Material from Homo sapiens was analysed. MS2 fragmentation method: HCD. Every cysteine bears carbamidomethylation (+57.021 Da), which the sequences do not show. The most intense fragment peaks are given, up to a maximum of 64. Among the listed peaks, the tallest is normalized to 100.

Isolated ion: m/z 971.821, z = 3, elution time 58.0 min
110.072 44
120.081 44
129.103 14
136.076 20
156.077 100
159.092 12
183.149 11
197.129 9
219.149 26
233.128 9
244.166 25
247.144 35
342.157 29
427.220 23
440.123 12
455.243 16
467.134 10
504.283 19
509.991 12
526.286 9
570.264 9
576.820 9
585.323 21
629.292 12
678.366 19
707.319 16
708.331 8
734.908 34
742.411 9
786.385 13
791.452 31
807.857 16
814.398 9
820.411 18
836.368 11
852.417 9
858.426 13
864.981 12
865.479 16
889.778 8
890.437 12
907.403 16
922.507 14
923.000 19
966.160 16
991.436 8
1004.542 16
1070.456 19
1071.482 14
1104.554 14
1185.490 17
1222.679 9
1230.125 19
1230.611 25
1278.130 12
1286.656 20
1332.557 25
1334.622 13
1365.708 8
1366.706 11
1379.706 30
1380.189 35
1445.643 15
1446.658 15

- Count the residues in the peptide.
  Number of residues: 23.

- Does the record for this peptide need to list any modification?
  The answer is no.

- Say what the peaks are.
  {"y1 +H": 156.077, "y2 +W": 342.157, "y3 +L": 455.243, "y4 +D": 570.264, "y5 +H": 707.319, "y6 +E": 836.368, "y7 +A": 907.403, "y8 +Y": 1070.456, "y9 +D": 1185.490, "y10 +F": 1332.557, "y11 +L": 1445.643, "y21+++": 889.778, "b2 +VF": 247.144, "b7": 786.385, "b10++ +RKV": 585.323, "b11++ +W": 678.366, "b12++ +L": 734.908, "b13++ +L": 791.452, "b14++ +F": 864.981, "b15++ +D": 922.507, "b20++": 1230.125, "b21++ +L": 1286.656, "b22++ +W": 1379.706, "b10-NH3++": 576.820, "b21-NH3++": 1278.130, "a2": 219.149, "p-NH3+++": 966.160, "imm. H": 110.072, "imm. F": 120.081, "imm. Y": 136.076, "imm. W": 159.092, "b14++ isotope": 865.479, "y11 isotope": 1446.658}

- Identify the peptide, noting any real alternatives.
  VFLSHSDRKVWLLFDYAEHDLWH [99%]